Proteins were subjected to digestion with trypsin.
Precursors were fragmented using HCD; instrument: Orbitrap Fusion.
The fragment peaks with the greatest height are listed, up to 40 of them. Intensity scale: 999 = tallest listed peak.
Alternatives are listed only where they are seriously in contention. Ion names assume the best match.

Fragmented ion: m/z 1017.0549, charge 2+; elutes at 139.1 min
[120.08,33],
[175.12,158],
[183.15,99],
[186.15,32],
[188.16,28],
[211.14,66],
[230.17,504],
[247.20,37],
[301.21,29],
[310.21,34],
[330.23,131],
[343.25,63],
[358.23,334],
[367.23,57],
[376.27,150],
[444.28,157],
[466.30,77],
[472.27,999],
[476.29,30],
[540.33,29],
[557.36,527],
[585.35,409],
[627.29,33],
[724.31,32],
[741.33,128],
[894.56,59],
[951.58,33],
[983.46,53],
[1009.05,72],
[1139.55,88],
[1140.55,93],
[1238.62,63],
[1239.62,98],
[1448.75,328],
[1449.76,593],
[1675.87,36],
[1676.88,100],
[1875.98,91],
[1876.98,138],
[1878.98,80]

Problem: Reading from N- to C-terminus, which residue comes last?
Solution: Arginine, R.

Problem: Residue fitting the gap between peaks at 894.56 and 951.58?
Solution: A difference of 57.02 is observed; it matches glycine (G), residue mass 57.02.

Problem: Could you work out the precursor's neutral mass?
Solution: 2032.095 Da, the result of (m/z minus 1.00728) times 2.

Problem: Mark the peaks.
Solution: 120.08 is Imm-F | 175.12 is y1+ | 183.15 is internal IP-CO | 211.14 is internal IP | 230.17 is whole tag | 310.21 is internal PIV | 330.23 is a1+ | 358.23 is b1+ | 367.23 is internal PIVG | 444.28 is a2+ | 466.30 is internal PIVGV | 472.27 is b2+ | 557.36 is a3+ | 585.35 is b3+ | 627.29 is y5+ | 724.31 is y6-NH3+ | 741.33 is y6+ | 894.56 is b6+ | 951.58 is b7+ | 983.46 is y8+ | 1139.55 is y10+ | 1140.55 is y10+ M+1 | 1238.62 is y11+ | 1448.75 is y13+ | 1675.87 is y15+

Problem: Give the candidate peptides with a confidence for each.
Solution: [+229.1629]-QNIPIVGVIENMSSFR, confident, 99%

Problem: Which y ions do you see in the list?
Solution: y1, y5, y6, y8, y10, y11, y13 and y15.

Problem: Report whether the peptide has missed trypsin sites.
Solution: Missed sites: 0.

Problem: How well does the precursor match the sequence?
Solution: The mass error is -1.3 ppm, as the calculated m/z is 1017.0562.

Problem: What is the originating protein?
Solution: Cytosolic Fe-S cluster assembly factor Nubp1 homolog (Nubp1, Q9VJI9), residues 224 to 239.